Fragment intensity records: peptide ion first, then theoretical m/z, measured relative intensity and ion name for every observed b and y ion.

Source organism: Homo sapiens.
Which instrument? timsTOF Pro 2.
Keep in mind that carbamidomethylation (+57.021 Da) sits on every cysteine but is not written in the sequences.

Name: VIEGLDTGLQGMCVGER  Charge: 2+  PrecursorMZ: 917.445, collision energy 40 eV
213.1598 26 "b2" / 304.1616 21 "y2" / 342.2024 48 "b3" / 361.1830 62 "y3" / 399.2238 30 "b4" /
460.2514 26 "y4" / 512.3079 54 "b5" / 620.2820 100 "y5" / 627.3348 43 "b6" / 728.3825 20 "b7" /
751.3226 32 "y6" / 785.4040 14 "b8" / 808.3440 53 "y7" / 898.4880 26 "b9" / 936.4026 48 "y8" /
1026.5466 25 "b10" / 1049.4867 48 "y9" / 1083.5681 19 "b11" / 1106.5082 27 "y10" / 1207.5558 17 "y11" /
1214.6085 13 "b12" / 1322.5828 19 "y12" / 1435.6669 12 "y13" / 1473.7076 34 "b14" / 1492.6882 13 "y14" /
1621.7308 13 "y15"

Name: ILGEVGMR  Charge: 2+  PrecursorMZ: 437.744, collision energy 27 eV
227.1754 4 "b2" / 284.1969 12 "b3" / 363.1809 19 "y3" / 462.2493 32 "y4" / 569.3293 5 "b6" /
591.2919 8 "y5" / 648.3134 100 "y6" / 761.3975 43 "y7"

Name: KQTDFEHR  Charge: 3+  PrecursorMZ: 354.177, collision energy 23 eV
312.1779 35 "y2" / 402.6854 51 "y6^2+" / 441.2205 100 "y3" / 473.2354 48 "b4" / 588.2889 97 "y4" /
703.3158 33 "y5" / 804.3635 17 "y6"

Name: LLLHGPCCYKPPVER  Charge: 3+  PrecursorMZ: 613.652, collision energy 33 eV
227.1754 60 "b2" / 396.2153 41 "b7^2+" / 500.2827 24 "y4" / 534.3398 77 "b5" / 597.3355 100 "y5" /
604.7812 35 "y9^2+" / 653.3076 27 "y10^2+" / 681.8183 28 "y11^2+" / 725.4304 28 "y6" / 750.3477 53 "y12^2+" /
791.4233 19 "b7" / 888.4938 22 "y7" / 1048.5244 40 "y8" / 1114.5172 54 "b9" / 1242.6122 10 "b10" /
1305.6078 14 "y10" / 1362.6293 9 "y11"

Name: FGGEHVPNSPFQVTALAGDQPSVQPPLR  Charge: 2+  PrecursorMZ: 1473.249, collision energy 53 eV
482.3085 52 "y4" / 627.2885 62 "b6" / 838.3842 100 "b8" / 1021.5789 57 "y9" / 1448.7856 88 "y14"

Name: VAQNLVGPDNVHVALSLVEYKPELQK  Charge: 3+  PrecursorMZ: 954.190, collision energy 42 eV
413.2143 33 "b4" / 526.2984 77 "b5" / 625.3668 91 "b6" / 742.4457 17 "y6" / 1034.5516 19 "y8" /
1090.0916 69 "y19^2+" / 1118.6023 100 "y20^2+" / 1168.1365 48 "y21^2+" / 1224.6785 94 "y22^2+" / 1333.7362 16 "y11" /
1345.7292 67 "y24^2+"

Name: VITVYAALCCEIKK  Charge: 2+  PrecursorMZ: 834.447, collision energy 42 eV
314.2074 49 "b3" / 413.2758 89 "b4" / 517.3344 51 "y4" / 677.3651 21 "y5" / 831.4975 21 "b8" /
837.3958 96 "y6" / 950.4798 47 "y7" / 1021.5169 26 "y8" / 1092.5540 47 "y9" / 1255.6173 100 "y10" /
1280.6013 62 "b11" / 1354.6858 72 "y11" / 1455.7334 43 "y12"

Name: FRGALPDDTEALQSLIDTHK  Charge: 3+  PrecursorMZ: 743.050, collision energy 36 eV
379.2032 32 "b7^2+" / 385.2194 52 "y3" / 407.2269 78 "y7^2+" / 436.7167 83 "b8^2+" / 487.2405 100 "b9^2+" /
500.2463 14 "y4" / 545.3195 14 "b5" / 551.7618 74 "b10^2+" / 563.3168 77 "y10^2+" / 587.2804 49 "b11^2+" /
613.3304 17 "y5" / 678.3619 65 "y12^2+" / 751.3677 72 "b14^2+" / 757.3992 36 "b7" / 813.4465 22 "y7" /
872.4261 35 "b8" / 941.5051 33 "y8" / 973.4738 14 "b9" / 1054.5891 33 "y9" / 1102.5164 84 "b10" /
1125.6262 57 "y10" / 1173.5535 74 "b11" / 1286.6376 71 "b12"

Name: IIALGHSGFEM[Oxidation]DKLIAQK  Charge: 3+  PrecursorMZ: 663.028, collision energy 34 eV
275.1714 34 "y2" / 298.2125 45 "b3" / 572.3766 36 "y5" / 644.3055 94 "b12^2+" / 700.4716 23 "y6" /
708.3530 45 "b13^2+" / 788.8931 100 "y14^2+" / 815.4985 16 "y7" / 845.4351 16 "y15^2+" / 1172.5769 34 "b11"

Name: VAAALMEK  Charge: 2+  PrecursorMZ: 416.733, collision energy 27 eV
242.1499 39 "b3" / 276.1554 41 "y2" / 313.1870 46 "b4" / 407.1959 100 "y3" / 520.2800 45 "y4" /
591.3171 61 "y5" / 662.3542 10 "y6"

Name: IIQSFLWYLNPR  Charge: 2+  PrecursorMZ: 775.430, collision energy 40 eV
227.1754 17 "b2" / 272.1717 100 "y2" / 355.2340 98 "b3" / 386.2146 100 "y3" / 442.2660 19 "b4" /
499.2987 74 "y4" / 589.3344 71 "b5" / 662.3621 38 "y5" / 848.4413 78 "y6" / 888.4978 19 "b7" /
961.5254 90 "y7" / 1108.5939 90 "y8" / 1195.6259 43 "y9" / 1323.6844 76 "y10"

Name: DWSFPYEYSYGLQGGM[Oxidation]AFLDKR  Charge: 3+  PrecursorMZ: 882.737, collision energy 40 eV
302.1135 100 "b2" / 303.2139 64 "y2" / 389.1456 99 "b3" / 418.2408 29 "y3" / 477.2473 51 "y8^2+" /
531.3250 72 "y4" / 536.2140 21 "b4" / 569.7873 22 "y10^2+" / 633.2667 10 "b5" / 678.3933 10 "y5" /
779.8878 22 "y14^2+" / 796.3301 25 "b6" / 861.4194 54 "y15^2+" / 896.4658 23 "y7" / 953.4873 22 "y8" /
1007.4724 22 "y17^2+" / 1010.5088 36 "y9" / 1055.9988 64 "y18^2+" / 1088.4360 23 "b8" / 1129.5330 51 "y19^2+" /
1138.5674 47 "y10" / 1173.0490 62 "y20^2+" / 1251.6514 11 "y11" / 1308.6729 10 "y12" / 1471.7362 22 "y13"

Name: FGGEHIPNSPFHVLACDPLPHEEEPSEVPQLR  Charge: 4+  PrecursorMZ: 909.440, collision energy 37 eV
391.1612 18 "b4" / 463.2587 53 "y8^2+" / 513.3143 52 "y4" / 528.2202 28 "b5" / 592.2802 49 "b11^2+" /
612.3828 60 "y5" / 641.3042 74 "b6" / 660.8096 25 "b12^2+" / 710.3439 42 "b13^2+" / 766.8859 9 "b14^2+" /
773.8784 19 "y13^2+" / 802.4044 36 "b15^2+" / 852.3999 37 "b8" / 878.9468 19 "y15^2+" / 925.5101 8 "y8" /
936.4603 19 "y16^2+" / 939.9332 100 "b17^2+" / 1016.4756 19 "y17^2+" / 1036.4846 64 "b10" / 1045.0016 18 "b19^2+" /
1051.9943 34 "y18^2+" / 1054.5527 20 "y9" / 1108.5363 44 "y19^2+" / 1158.0704 24 "y20^2+" / 1183.5531 8 "b11" /
1183.5953 10 "y10" / 1312.6379 9 "y11" / 1348.6605 25 "y23^2+" / 1355.6213 38 "b24^2+" / 1449.6969 32 "y12" /
1546.7496 23 "y13"

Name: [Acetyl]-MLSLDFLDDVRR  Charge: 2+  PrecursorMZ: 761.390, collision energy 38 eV
287.1424 100 "b2" / 374.1744 18 "b3" / 430.2885 15 "y3" / 487.2585 35 "b4" / 545.3154 68 "y4" /
602.2854 21 "b5" / 660.3423 63 "y5" / 920.4948 18 "y7" / 1148.6058 46 "y9" / 1347.6613 31 "b11"